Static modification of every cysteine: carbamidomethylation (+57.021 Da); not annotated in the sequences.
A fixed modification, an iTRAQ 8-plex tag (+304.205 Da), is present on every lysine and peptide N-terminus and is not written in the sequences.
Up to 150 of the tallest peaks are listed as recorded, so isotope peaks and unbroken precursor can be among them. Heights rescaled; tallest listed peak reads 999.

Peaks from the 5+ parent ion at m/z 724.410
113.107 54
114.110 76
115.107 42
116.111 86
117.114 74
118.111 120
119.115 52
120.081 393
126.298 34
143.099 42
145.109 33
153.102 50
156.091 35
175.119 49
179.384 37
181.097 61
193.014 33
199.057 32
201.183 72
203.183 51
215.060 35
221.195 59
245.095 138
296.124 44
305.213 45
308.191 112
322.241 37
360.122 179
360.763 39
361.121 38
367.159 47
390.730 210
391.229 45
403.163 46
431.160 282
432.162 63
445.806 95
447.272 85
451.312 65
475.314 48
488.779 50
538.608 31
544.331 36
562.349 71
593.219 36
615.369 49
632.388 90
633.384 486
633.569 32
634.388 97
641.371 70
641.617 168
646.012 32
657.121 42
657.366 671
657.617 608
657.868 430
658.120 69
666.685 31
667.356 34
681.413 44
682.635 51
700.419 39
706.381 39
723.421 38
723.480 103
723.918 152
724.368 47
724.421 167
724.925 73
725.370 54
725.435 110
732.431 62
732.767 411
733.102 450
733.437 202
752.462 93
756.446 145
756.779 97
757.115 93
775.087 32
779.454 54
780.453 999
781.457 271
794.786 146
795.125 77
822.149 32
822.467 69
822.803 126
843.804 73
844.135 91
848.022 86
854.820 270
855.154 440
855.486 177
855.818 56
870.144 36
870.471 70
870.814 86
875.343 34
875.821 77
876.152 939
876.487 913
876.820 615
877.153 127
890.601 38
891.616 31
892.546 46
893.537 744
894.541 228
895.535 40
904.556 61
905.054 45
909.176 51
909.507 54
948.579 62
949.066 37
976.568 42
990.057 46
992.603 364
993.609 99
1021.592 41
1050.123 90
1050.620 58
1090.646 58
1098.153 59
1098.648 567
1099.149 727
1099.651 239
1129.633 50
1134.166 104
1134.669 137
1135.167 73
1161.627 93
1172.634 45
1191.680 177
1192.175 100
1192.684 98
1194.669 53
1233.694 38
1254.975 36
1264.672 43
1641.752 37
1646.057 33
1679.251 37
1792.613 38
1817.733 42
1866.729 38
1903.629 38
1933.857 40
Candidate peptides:
* GISAFIVPM[Oxidation]DAPGFSLGAKEDKLGIR 85%
* GISAFIVP[Oxidation]MDAPGFSLGAKEDKLGIR 15%
These differ only in where the modification sits.
Modifications: oxidation on M9 | Chemical formula: C143[13C]21H269N40[15N]3O45S | Monoisotopic mass: 3617.0419 Da | Explained intensity: 63% | Neutral mass: 3617.014 Da | Order not fixed by the main ion series: G1-I2, G17-D21, K22-I25
Peak identities (first sequence): 113.107 (tag reporter), 114.110 (tag reporter), 115.107 (tag reporter), 116.111 (tag reporter), 117.114 (tag reporter), 118.111 (tag reporter), 119.115 (tag reporter), 175.119 (y1), 245.095 (PM[Oxidation] internal), 305.213 (whole tag), 360.122 (PM[Oxidation]D internal), 361.121 (PM[Oxidation]D internal M+1), 431.160 (PM[Oxidation]DA internal), 432.162 (PM[Oxidation]DA internal M+1), 445.806 (y5++), 475.314 (b2), 544.331 (b3-H2O), 562.349 (b3), 615.369 (b4-H2O), 632.388 (y12+++), 633.384 (b4), 634.388 (b4 M+1), 681.413 (y13+++), 700.419 (y14+++), 724.421 (precursor^5), 732.767 (y15+++), 733.102 (y15+++ M+1), 733.437 (y15+++ M+2), 752.462 (a5), 756.446 (y16+++), 756.779 (y16+++ M+1), 757.115 (y16+++ M+2), 780.453 (b5), 781.457 (b5 M+1), 794.786 (y17+++), 795.125 (y17+++ M+1), 843.804 (y18+++), 844.135 (y18+++ M+1), 848.022 (y10++), 876.152 (y19+++), 876.487 (y19+++ M+1), 876.820 (y19+++ M+2), 877.153 (y19+++ M+3), 890.601 (y5), 891.616 (y5 M+1), 893.537 (b6), 894.541 (b6 M+1), 895.535 (b6 M+2), 904.556 (y11++), 905.054 (y11++ M+1), 909.176 (y20+++), 909.507 (y20+++ M+1), 992.603 (b7), 993.609 (b7 M+1), 1050.123 (y14++), 1050.620 (y14++ M+1), 1098.648 (y15++), 1099.149 (y15++ M+1), 1099.651 (y15++ M+2), 1134.166 (y16++), 1134.669 (y16++ M+1), 1135.167 (y16++ M+2), 1191.680 (y17++), 1192.175 (y17++ M+1), 1192.684 (y17++ M+2), 1233.694 (b19-H2O++)

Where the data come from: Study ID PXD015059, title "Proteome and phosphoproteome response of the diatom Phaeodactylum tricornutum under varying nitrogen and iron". The sample was sourced from Phaeodactylum tricornutum. The sample: material: cells; fraction: fraction 4. Analysis was carried out on LTQ Orbitrap Velos.